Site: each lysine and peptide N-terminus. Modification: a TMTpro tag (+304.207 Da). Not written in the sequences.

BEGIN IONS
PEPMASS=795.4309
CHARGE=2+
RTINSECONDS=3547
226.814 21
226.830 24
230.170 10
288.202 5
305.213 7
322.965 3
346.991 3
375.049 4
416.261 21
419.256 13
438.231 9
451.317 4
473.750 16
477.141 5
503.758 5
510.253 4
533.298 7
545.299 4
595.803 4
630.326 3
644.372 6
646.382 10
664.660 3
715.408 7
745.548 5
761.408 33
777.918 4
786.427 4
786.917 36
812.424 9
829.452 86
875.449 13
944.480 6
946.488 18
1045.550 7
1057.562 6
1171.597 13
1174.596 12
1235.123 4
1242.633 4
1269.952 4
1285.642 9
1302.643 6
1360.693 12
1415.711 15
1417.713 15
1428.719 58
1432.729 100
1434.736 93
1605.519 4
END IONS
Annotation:
829.452 y7
786.917 precursor-NH3++
761.408 b4
416.261 y3
946.488 b6
875.449 b5
419.256 b1
1171.597 y10
1174.596 b8
646.382 b3
1285.642 b9-NH3
812.424 y7-NH3
533.298 b2
1045.550 b7
715.408 y6
305.213 whole tag
1302.643 b9
644.372 y5
944.480 y8
1057.562 y9
288.202 y2
545.299 y4
786.427 precursor-H2O++
Plausible peptides:
1. NNLDNAVEQLR (very strong)
Theoretical neutral mass: 1588.8494 Da | Precursor error: -1.3 ppm | Matched intensity: 44% | Measured neutral mass: 1588.847 Da | Residues whose order the peaks leave open: L10-R11

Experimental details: Protease for the digest: trypsin. MS instrument: Orbitrap Fusion Lumos.